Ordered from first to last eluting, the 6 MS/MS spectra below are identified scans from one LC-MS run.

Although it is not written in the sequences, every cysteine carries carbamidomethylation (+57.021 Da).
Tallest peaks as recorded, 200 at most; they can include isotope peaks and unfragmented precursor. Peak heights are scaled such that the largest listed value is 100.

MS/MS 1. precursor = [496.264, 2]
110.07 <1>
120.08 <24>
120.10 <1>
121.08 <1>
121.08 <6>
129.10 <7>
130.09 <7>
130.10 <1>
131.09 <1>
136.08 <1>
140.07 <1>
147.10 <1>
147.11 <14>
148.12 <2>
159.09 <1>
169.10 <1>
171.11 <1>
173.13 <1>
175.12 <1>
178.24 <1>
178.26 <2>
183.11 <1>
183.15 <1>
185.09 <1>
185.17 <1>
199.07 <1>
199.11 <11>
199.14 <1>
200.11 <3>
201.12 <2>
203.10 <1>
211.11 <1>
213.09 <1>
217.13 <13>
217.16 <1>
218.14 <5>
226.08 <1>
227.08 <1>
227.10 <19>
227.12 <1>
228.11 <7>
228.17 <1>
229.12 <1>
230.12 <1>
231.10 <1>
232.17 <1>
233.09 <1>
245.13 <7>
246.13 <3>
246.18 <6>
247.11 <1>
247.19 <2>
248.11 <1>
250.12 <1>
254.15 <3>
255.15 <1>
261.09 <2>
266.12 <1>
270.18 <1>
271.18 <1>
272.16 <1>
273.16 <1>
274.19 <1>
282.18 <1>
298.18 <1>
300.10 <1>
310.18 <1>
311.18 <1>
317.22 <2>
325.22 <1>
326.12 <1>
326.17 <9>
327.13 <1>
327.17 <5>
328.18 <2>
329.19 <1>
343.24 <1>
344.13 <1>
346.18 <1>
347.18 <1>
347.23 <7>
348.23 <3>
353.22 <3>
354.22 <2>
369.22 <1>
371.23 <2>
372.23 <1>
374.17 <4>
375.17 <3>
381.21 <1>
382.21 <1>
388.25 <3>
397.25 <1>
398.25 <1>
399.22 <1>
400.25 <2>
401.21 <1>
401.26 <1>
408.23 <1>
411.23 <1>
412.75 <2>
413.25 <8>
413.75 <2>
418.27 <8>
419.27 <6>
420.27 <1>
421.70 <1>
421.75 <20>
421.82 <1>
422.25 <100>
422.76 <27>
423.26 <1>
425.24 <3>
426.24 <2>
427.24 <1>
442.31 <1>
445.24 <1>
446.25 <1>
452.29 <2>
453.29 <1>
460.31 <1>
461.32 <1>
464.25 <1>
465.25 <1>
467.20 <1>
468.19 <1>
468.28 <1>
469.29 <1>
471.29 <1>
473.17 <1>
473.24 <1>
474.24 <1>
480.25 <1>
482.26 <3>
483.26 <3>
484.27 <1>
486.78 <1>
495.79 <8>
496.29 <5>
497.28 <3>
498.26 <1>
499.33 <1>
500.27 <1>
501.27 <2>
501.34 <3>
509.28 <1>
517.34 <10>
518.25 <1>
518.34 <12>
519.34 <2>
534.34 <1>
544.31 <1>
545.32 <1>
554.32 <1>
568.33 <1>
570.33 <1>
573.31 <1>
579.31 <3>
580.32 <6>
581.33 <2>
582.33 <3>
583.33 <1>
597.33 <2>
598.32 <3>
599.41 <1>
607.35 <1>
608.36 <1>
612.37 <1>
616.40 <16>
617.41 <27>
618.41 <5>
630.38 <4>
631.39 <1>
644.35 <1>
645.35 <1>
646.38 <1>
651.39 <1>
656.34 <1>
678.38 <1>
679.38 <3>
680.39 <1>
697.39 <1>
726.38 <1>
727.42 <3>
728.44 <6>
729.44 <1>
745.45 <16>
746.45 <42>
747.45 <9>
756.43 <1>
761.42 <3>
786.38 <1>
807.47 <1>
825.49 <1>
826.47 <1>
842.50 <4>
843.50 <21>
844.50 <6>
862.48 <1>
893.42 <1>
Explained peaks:
y1 +K 147.11
y3 +GL 317.22
y4 +A 388.25
y5 +L 501.34
y6 +E 630.38
y7 +M 761.42
y7++ 381.21
y8 +T 862.48
b2 +ET 231.10
y1-H2O 129.10
y1-NH3 130.09
y4-NH3 371.23
y6-H2O 612.37
b2-H2O 213.09
b3-H2O 344.13
b4-H2O 473.17
a2 203.10
y1-H2O isotope 130.10
y1-NH3 isotope 131.09
y1 isotope 148.12
Leading candidate: ETMELAGLK (strong, 90%)
Source protein: DUF4127 domain-containing protein (Moth_2335, Q2RG17)
Protein positions: 181-189
Organism: Moorella thermoacetica
Residues the ladder does not order: G7-L8
Probable second peptide in the scan: FPEVVATVK (2+, m/z 495.29): b2 245.13, y2 246.18, y3 347.23, b3 374.17, y4 418.27, b4 473.24, y5 517.34, y6 616.40, y7 745.45, y8 842.50

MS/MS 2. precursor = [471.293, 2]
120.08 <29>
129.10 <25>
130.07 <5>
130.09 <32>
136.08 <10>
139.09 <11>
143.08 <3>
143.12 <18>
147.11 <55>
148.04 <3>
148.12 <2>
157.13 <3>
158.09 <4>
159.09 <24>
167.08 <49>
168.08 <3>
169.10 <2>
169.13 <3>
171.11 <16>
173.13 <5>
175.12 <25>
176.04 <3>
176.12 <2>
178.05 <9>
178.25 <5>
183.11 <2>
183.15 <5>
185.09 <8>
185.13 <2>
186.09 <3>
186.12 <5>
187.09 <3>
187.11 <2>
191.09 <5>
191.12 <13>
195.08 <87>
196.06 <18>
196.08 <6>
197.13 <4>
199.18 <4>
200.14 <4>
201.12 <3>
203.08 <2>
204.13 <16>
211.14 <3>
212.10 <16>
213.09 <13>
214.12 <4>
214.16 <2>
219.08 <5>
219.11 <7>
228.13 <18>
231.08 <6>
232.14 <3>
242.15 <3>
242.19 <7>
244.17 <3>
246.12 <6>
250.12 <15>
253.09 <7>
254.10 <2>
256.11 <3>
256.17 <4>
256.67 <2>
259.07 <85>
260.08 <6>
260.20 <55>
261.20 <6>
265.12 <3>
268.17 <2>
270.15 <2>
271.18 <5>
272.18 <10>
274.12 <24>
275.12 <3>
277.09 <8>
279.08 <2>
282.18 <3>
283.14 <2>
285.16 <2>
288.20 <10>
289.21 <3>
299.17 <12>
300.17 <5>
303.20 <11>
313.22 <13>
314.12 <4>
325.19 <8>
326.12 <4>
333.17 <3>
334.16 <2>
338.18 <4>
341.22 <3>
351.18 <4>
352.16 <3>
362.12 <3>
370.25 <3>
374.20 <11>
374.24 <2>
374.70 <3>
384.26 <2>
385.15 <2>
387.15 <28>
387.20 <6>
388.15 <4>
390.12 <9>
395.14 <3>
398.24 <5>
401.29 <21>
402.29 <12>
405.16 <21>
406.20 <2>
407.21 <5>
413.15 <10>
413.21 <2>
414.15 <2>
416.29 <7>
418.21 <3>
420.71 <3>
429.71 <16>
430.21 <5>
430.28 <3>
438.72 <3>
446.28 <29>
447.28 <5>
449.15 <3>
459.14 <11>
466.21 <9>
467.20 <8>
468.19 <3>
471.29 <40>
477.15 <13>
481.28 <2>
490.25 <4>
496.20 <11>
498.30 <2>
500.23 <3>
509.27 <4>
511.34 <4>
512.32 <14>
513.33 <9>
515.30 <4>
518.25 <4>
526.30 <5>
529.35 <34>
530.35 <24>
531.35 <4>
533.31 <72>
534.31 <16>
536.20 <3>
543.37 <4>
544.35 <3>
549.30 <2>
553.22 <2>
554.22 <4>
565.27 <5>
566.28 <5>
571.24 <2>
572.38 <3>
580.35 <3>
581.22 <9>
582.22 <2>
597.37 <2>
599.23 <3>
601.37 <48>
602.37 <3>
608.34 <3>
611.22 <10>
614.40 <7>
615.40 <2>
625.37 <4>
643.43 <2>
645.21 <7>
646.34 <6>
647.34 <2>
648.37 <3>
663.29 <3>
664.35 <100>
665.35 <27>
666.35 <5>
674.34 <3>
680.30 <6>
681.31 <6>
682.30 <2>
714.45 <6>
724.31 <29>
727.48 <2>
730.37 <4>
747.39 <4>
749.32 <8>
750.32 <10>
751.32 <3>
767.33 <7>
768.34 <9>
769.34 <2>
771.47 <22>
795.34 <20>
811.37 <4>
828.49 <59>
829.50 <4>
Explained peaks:
y1 +K 147.11
y2 +G 204.13
y3 +V 303.20
y4 +L 416.29
y5 +Q 544.35
y6 +G 601.37
y7 +I 714.45
y8 +G 771.47
y9 +G 828.49
b2 +LG 171.11
b3 +G 228.13
b4 +I 341.22
b5 +G 398.24
b6 +Q 526.30
y1-H2O 129.10
y1-NH3 130.09
y2-H2O 186.12
y2-NH3 187.11
b6-NH3 509.27
a2 143.12
a3 200.14
a4 313.22
a5 370.25
a6 498.30
precursor++ 471.29
int. GGIG 285.16
int. IGQ 299.17
y1 isotope 148.12
int. IGQ isotope 300.17
y6 isotope 602.37
y9 isotope 829.50
Leading candidate: LGGIGQLVGK (very strong, 99%)
Residues the ladder does not order: none
Probable second peptide in the scan: NVHDVDSLQLIR (3+, m/z 470.26): y1 175.12, b2 214.12, y2 288.20, b3 351.18, y3 401.29, b4 466.21, y4 529.35, b5 565.27, b6 680.30, b7 767.33

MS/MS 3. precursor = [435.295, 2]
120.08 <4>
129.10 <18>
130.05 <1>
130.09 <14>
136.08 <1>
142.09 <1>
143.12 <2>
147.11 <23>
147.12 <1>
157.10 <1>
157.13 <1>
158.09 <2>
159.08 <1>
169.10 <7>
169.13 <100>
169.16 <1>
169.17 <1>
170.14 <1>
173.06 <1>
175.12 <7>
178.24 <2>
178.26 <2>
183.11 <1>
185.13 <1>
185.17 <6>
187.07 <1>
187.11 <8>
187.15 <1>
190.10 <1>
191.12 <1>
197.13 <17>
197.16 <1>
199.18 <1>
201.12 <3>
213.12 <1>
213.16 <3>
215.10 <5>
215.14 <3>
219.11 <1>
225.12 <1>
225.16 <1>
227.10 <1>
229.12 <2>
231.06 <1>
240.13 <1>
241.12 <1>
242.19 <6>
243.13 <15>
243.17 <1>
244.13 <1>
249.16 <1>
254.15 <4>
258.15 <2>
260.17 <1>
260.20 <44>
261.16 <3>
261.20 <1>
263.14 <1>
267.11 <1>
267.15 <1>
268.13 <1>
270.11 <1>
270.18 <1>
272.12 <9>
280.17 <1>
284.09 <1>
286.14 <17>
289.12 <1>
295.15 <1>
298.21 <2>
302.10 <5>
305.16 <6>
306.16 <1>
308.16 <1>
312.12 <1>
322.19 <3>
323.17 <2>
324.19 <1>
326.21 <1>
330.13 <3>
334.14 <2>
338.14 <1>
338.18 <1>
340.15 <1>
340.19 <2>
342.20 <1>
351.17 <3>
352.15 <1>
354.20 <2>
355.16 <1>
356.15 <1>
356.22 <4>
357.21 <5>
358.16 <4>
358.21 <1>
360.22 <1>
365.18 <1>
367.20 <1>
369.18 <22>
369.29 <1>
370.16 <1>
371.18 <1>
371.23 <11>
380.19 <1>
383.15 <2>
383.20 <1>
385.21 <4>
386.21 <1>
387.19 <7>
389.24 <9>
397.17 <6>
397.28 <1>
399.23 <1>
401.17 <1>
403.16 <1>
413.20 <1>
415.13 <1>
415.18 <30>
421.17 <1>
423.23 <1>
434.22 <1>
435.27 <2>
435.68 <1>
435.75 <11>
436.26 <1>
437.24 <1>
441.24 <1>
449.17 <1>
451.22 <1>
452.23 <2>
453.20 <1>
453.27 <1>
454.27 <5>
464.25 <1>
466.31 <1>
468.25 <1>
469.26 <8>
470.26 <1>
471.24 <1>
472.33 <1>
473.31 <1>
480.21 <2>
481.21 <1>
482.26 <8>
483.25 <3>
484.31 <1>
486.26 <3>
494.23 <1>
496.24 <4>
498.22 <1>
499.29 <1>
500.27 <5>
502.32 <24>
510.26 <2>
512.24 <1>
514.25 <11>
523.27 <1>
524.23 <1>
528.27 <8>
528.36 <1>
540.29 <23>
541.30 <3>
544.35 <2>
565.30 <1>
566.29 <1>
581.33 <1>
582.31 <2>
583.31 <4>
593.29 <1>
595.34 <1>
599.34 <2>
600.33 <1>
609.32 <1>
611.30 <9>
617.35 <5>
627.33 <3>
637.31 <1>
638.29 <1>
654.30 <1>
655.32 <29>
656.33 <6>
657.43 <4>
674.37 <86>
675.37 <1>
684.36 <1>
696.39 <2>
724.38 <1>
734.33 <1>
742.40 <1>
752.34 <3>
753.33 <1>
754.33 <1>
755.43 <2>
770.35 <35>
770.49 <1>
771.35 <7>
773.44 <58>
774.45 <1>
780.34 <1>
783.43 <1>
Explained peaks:
y1 +K 147.11
y2 +N 261.16
y3 +V 360.22
y4 +L 473.31
y5 +A 544.35
y6 +L 657.43
b2 +VL 213.16
b4 +LA 397.28
y1-H2O 129.10
y1-NH3 130.09
y2-NH3 244.13
a2 185.17
a4 369.29
Leading candidate: VLLALVNK (strong, 90%)
Residues the ladder does not order: V1-L2
Probable second peptide in the scan: VDDAFFR (2+, m/z 435.21): y1 175.12, b2 215.10, y2 322.19, b3 330.13, b4 401.17, y3 469.26, y4 540.29, y5 655.32, y6 770.35

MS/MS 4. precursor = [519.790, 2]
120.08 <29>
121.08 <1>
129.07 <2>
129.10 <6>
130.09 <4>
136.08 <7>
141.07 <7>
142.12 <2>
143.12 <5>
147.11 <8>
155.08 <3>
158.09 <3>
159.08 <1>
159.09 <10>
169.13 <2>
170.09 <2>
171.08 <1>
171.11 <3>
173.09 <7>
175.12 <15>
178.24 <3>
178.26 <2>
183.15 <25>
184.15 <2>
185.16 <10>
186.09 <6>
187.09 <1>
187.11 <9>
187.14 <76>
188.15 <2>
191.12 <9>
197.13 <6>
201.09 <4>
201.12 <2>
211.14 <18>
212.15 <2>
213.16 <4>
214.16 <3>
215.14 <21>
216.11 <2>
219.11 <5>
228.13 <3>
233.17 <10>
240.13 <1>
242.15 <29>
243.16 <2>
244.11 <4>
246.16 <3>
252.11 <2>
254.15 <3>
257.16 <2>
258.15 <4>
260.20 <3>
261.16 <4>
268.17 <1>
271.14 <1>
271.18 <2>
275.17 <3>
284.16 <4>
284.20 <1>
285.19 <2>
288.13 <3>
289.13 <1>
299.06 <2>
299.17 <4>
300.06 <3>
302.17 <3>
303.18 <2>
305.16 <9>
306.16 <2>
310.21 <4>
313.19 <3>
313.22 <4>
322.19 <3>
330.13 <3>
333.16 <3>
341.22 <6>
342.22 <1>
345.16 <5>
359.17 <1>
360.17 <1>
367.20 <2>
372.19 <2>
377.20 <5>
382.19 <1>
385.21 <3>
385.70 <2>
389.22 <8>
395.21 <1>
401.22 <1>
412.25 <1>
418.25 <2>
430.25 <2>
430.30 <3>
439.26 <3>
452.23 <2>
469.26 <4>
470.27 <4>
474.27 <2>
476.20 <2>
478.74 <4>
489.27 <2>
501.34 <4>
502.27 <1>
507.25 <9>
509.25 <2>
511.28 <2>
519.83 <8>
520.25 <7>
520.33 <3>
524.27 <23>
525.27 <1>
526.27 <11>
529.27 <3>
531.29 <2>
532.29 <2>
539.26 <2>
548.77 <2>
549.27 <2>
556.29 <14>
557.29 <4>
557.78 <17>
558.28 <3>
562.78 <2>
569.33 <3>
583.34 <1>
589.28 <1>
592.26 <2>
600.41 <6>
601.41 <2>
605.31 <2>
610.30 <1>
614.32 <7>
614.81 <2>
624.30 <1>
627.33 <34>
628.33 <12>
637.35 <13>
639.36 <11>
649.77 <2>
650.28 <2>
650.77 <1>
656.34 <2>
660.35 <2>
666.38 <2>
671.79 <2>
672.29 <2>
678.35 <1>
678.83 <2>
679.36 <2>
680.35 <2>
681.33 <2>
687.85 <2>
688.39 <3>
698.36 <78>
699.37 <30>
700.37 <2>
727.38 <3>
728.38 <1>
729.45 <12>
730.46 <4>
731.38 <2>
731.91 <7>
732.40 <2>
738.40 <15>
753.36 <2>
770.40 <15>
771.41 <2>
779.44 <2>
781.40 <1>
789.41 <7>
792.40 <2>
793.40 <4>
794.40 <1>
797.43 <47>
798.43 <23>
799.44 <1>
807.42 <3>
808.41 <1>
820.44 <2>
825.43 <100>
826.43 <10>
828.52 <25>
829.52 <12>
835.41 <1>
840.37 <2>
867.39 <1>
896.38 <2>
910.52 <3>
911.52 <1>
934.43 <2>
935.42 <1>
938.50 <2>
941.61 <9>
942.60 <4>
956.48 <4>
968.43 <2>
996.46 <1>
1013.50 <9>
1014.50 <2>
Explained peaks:
y1 +R 175.12
y2 +F 322.19
y3 +F 469.26
y4 +S 556.29
y5 +A 627.33
y6 +A 698.36
y7 +V 797.43
y8 +I 910.52
b2 +GA 129.07
b3 +I 242.15
b4 +V 341.22
b5 +A 412.25
y1-NH3 158.09
y2-NH3 305.16
y3-NH3 452.23
y4-NH3 539.26
y5-NH3 610.30
y6-H2O 680.35
y6-NH3 681.33
a3 214.16
a4 313.22
precursor-NH3++ 511.28
int. AIV 284.20
imm(F) 120.08
imm(F) isotope 121.08
b3 isotope 243.16
y4 isotope 557.29
y5 isotope 628.33
y6 isotope 699.37
y6 2nd isotope 700.37
y7 isotope 798.43
y7 2nd isotope 799.44
y8 isotope 911.52
Leading candidate: GAIVAASFFR (very strong, 99%)
Residues the ladder does not order: G1-A2
Probable second peptide in the scan: GGAFLTGWMLHNQK (3+, m/z 520.60): y1 147.11, b3 186.09, y2 275.17, b4 333.16, y3 389.22, y4 526.27, y5 639.36, y6 770.40, y7 956.48, y8 1013.50

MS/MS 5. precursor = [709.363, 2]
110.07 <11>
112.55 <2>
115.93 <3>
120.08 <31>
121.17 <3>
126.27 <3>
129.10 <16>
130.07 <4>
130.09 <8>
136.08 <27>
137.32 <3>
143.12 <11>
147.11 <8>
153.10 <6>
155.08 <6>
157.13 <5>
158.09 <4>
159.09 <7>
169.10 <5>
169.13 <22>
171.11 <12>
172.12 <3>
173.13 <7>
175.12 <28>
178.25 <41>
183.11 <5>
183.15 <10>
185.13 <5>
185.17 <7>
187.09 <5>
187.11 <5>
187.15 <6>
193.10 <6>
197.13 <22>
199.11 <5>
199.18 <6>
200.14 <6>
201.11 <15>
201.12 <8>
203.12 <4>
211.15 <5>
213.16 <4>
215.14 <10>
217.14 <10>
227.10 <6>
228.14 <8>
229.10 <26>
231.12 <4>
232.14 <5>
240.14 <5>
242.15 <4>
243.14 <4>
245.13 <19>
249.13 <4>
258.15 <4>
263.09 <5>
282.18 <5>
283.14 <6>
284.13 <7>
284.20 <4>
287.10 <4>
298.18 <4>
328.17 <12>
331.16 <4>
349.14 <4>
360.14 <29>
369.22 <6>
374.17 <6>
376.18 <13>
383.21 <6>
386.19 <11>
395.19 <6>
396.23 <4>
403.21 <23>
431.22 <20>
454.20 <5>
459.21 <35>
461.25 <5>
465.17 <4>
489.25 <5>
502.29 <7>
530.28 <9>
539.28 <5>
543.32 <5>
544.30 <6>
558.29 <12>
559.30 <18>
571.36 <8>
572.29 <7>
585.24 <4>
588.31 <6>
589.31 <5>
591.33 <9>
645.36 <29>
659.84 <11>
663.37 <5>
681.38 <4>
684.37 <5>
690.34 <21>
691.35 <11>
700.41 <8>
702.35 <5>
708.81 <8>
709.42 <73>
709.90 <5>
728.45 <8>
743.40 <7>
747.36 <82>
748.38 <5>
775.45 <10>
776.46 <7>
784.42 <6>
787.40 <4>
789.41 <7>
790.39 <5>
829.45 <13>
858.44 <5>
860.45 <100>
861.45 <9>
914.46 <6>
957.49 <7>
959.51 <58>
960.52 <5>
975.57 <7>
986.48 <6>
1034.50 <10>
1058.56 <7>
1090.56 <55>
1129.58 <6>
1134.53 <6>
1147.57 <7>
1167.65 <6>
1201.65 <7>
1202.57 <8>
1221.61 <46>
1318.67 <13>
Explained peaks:
y1 +R 175.12
y3 +PM 403.21
y4 +V 502.29
y5 +G 559.30
y6 +M 690.34
y7 +G 747.36
y8 +L 860.45
y9 +V 959.51
y10 +M 1090.56
y11 +M 1221.61
y12 +P 1318.67
y12++ 659.84
b2 +VP 197.13
b3 +M 328.17
b4 +M 459.21
b5 +V 558.29
y1-NH3 158.09
y3-NH3 386.19
a2 169.13
a5 530.28
int. LG-CO 143.12
int. LG 171.11
int. VL-CO 185.17
int. PM-CO 201.11
int. MV-CO 203.12
int. VL 213.16
int. PM 229.10
int. MV 231.12
int. MM 263.09
int. PMM 360.14
int. PMMVL 572.29
int. LG isotope 172.12
y6 isotope 691.35
y8 isotope 861.45
y9 isotope 960.52
Leading candidate: VPMMVLGMGVPMR (very strong, 99%)
Residues the ladder does not order: P11-M12

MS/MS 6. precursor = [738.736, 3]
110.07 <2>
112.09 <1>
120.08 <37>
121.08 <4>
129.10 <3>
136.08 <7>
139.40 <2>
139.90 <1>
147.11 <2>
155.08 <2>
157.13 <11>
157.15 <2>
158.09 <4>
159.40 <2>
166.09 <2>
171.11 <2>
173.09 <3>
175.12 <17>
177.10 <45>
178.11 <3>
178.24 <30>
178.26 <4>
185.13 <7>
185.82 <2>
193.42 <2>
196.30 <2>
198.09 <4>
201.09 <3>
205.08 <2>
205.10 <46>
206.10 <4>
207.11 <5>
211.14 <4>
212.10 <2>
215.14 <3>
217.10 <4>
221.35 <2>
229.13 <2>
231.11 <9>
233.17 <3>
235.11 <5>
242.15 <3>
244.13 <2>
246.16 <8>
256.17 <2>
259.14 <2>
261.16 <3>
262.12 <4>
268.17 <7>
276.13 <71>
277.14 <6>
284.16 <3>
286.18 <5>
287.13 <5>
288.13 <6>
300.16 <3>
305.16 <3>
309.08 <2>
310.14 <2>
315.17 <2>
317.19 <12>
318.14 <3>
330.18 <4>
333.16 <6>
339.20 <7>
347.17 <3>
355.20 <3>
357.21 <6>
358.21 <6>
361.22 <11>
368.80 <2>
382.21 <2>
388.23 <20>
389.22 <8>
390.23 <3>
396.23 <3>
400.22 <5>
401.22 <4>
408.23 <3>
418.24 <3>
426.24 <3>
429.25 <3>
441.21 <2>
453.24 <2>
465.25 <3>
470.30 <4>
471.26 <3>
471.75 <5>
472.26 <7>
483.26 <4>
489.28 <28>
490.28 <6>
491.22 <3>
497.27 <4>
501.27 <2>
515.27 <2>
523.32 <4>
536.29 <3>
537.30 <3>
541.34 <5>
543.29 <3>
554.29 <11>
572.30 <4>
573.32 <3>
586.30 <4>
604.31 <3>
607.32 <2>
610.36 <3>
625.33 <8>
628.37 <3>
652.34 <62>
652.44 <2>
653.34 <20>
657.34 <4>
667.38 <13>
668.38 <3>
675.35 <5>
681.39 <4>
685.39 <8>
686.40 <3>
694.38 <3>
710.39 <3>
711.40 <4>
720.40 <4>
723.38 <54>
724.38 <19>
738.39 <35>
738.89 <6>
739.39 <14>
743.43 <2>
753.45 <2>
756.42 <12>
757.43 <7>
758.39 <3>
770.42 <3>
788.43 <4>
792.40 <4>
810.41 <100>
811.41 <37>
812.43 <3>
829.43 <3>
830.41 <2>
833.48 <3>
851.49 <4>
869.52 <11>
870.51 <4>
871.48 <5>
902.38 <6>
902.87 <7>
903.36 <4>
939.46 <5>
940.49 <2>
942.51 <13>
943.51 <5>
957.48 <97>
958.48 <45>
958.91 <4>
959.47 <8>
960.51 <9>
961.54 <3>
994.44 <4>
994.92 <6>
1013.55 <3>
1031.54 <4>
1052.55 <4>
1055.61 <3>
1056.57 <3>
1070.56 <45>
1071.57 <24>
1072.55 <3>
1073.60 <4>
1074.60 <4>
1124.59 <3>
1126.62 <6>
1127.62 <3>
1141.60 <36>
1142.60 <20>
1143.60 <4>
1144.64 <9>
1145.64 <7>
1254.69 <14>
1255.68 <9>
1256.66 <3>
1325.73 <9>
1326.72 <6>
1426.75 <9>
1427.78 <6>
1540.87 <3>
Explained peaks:
y1 +R 175.12
y2 +A 246.16
y3 +A 317.19
y4 +A 388.23
y5 +T 489.28
y6 +Y 652.34
y7 +A 723.38
y8 +S 810.41
y9 +F 957.48
y10 +L 1070.56
y11 +A 1141.60
y12 +L 1254.69
y13 +A 1325.73
y14 +T 1426.75
y15++ +L 770.42
b2 +GF 205.10
b3 +A 276.13
b4 +I 389.22
b7 +GSA 604.31
b8 +A 675.35
b9 +L 788.43
b11 +TA 960.51
b12 +L 1073.60
b13 +A 1144.64
y1-NH3 158.09
y2-NH3 229.13
y3-NH3 300.16
y5-NH3 472.26
y8-H2O 792.40
y9-H2O 939.46
y10-H2O 1052.55
y20-NH3++ 961.54
b6-H2O 515.27
b7-H2O 586.30
b8-H2O 657.34
b10-H2O 871.48
b11-H2O 942.51
b13-H2O 1126.62
a2 177.10
a4 361.22
int. TA-H2O 155.08
int. AI-CO 157.13
int. IG 171.11
int. TA 173.09
int. AI 185.13
int. FS-CO 207.11
int. LT 215.14
int. FS-H2O 217.10
int. LF-CO 233.17
int. FS 235.11
int. AIG 242.15
int. TAA 244.13
int. AAL 256.17
int. LF 261.16
int. ALT-H2O 268.17
int. ALT 286.18
int. GSAA 287.13
int. TAAA 315.17
int. AALT 357.21
imm(R-NH3) 112.09
imm(F) 120.08
imm(Y) 136.08
imm(F) isotope 121.08
a2 isotope 178.11
b2 isotope 206.10
b3 isotope 277.14
b4 isotope 390.23
y5 isotope 490.28
y6 isotope 653.34
y7 isotope 724.38
y8 isotope 811.41
b11-H2O isotope 943.51
y9 isotope 958.48
y10 isotope 1071.57
b12 isotope 1074.60
b13-H2O isotope 1127.62
y11 isotope 1142.60
y11 2nd isotope 1143.60
b13 isotope 1145.64
y13 isotope 1326.72
Leading candidate: GFAIGSAALTALALFSAYTAAAR (very strong, 99%)
Source protein: Putative K(+)-stimulated pyrophosphate-energized sodium pump 1 (hppA1, Q2RIS7)
Protein positions: 460-482
Organism: Moorella thermoacetica
Residues the ladder does not order: G1-F2, G5-A7

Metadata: Organism of origin: Moorella thermoacetica ATCC 39073. Protease: trypsin. Run on Orbitrap Fusion Lumos, fragmented with HCD.